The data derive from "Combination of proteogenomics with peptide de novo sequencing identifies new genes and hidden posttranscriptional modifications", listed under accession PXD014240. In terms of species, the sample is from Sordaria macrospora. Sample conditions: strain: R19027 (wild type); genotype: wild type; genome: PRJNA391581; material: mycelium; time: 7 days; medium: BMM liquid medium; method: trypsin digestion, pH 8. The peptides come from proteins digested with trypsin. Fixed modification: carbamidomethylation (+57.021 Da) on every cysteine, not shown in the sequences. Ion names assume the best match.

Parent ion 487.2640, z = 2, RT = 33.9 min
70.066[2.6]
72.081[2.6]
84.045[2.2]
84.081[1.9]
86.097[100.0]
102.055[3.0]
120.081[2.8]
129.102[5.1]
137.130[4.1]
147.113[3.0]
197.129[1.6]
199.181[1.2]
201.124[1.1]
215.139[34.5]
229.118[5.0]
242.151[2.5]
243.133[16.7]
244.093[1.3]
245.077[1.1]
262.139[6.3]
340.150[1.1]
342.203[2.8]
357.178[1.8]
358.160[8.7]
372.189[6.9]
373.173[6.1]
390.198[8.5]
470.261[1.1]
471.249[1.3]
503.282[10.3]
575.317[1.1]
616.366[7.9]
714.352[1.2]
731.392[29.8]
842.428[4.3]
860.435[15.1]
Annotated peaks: 84.045 [imm(E-H2O)], 84.081 [imm(K-NH3)], 86.097 [imm(L/I)], 102.055 [imm(E)], 129.102 [y1-H2O], 147.113 [y1], 201.124 [internal-DL-CO], 215.139 [a2], 229.118 [internal-DL], 242.151 [internal-LQ], 243.133 [b2], 244.093 [internal-QD], 245.077 [internal-ED], 262.139 [y2], 340.150 [b3-H2O], 342.203 [internal-DLL], 357.178 [internal-LQD], 358.160 [b3], 372.189 [y3-H2O], 373.173 [y3-NH3], 390.198 [y3], 470.261 [internal-DLLQ], 471.249 [b4], 503.282 [y4], 616.366 [y5], 731.392 [y6], 842.428 [y7-H2O], 860.435 [y7]
Match: IEDLLQDK, near certain
Error: +0.7 ppm
Bonds covered: 7 of 7
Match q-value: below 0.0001
From protein: Hemerythrin-like domain-containing protein (SMACR_01557, A0A8S8ZWT3)
Protein positions: 128-135
Precursor neutral mass: 972.513 Da